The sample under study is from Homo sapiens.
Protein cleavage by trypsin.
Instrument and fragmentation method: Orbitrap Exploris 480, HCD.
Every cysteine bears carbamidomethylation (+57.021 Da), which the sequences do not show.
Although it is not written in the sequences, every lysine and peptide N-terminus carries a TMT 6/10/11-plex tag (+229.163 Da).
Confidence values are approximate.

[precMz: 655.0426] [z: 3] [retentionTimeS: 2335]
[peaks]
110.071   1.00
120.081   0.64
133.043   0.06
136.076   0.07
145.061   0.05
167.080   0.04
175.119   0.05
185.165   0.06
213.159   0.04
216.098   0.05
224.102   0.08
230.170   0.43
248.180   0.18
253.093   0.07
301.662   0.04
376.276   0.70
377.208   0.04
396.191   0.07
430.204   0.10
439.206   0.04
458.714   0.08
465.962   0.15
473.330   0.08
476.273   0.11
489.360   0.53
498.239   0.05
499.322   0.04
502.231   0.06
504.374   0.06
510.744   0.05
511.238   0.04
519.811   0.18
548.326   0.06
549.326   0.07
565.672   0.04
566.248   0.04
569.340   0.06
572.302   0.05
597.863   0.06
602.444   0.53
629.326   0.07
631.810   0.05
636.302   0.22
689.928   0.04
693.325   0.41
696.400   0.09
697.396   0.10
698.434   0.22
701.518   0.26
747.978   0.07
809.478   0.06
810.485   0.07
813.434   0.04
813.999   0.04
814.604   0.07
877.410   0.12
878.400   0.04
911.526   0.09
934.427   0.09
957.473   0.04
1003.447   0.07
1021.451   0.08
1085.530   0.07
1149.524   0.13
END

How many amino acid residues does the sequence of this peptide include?
Length: 14 residues.

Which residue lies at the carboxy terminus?
Lysine [K].

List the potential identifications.
M(+15.99)VCGPSGSQLVLLK
Match probability: 0.99

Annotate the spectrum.
376.276 [y1], 602.444 [y3], 489.360 [y2], 230.170 [whole tag], 693.325 [b4], 701.518 [y4], 636.302 [b3], 1149.524 [b9], 877.410 [b6], 476.273 [b2], 934.427 [b7], 814.604 [y5], 1085.530 [b9-CH4SO], 629.326 [b4-CH4SO], 1003.447 [b8-H2O], 133.043 [imm. C(cam)], 377.208 [b1]

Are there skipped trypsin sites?
No missed sites.